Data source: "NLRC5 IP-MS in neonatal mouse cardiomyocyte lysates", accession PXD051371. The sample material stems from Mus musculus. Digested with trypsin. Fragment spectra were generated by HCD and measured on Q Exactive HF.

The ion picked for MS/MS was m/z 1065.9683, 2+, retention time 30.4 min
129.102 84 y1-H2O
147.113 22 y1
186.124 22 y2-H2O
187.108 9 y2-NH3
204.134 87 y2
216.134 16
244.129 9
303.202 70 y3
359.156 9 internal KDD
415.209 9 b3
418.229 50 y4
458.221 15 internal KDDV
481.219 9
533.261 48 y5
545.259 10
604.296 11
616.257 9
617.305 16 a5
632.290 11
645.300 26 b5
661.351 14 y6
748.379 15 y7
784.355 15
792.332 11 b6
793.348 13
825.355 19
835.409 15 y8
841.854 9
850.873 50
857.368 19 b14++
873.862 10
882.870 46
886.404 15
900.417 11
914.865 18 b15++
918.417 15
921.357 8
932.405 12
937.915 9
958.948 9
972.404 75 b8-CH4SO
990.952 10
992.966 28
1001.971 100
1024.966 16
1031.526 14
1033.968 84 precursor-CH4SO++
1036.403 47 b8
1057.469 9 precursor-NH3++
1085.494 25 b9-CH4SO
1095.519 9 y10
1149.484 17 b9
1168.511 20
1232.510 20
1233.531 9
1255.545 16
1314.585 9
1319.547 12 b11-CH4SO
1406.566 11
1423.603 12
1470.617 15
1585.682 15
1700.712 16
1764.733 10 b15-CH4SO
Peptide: [-17.0265]-QFRTEM[+15.9949]EDLM[+15.9949]SSKDDVGK 99%
Modifications: cyclisation to pyroglutamate on the N-terminus, oxidation on M6 and oxidation on M10; Molecular formula: C87H139N23O35S2; Calculated monoisotopic mass: 2129.9245 Da; Matched intensity: 57%; Backbone bonds with an ion: 13 of 17; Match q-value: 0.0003; Protein match: Myosin-9 (Myh9, Q8VDD5); Organism: Mus musculus; Stretches of unproven order: Q1-R3, T4-E5, E7-D8